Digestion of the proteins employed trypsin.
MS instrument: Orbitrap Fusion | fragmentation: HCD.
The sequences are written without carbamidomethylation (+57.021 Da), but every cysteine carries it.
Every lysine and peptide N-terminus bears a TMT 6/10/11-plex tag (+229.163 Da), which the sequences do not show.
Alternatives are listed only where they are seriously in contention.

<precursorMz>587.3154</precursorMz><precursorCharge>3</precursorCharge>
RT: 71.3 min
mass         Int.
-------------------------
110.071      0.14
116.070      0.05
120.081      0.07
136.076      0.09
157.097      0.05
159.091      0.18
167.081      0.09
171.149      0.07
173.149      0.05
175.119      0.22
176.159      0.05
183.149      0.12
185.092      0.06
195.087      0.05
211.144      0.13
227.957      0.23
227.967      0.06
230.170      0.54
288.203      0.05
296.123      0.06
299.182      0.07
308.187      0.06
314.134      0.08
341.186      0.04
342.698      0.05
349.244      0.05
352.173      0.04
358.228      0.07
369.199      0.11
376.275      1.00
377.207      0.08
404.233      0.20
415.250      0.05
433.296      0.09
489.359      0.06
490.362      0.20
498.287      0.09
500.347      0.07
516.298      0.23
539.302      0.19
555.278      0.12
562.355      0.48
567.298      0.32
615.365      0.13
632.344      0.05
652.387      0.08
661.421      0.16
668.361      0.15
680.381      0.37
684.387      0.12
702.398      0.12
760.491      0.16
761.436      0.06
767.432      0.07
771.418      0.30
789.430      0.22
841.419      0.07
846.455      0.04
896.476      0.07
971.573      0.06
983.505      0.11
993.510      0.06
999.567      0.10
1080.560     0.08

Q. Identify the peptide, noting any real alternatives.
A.
1. SSYLPSEVLWGHR | 0.99

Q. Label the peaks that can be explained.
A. 230.170 whole tag, 680.381 b_4+, 567.298 b_3+, 175.119 y_1+, 404.233 b_2+, 539.302 a_3+, 159.091 Imm-W, 668.361 y_5+, 110.071 Imm-H, 555.278 y_4+, 369.199 y_3+, 983.505 y_8+, 136.076 Imm-Y, 1080.560 y_9+, 314.134 int. PSE, 652.387 a_4+, 896.476 y_7+, 767.432 y_6+, 993.510 b_7+, 296.123 int. PSE-H2O, 352.173 y_3-NH3+, 846.455 b_6-H2O+

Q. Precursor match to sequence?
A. Taking 587.3158 as the calculated m/z, the error equals -0.7 ppm.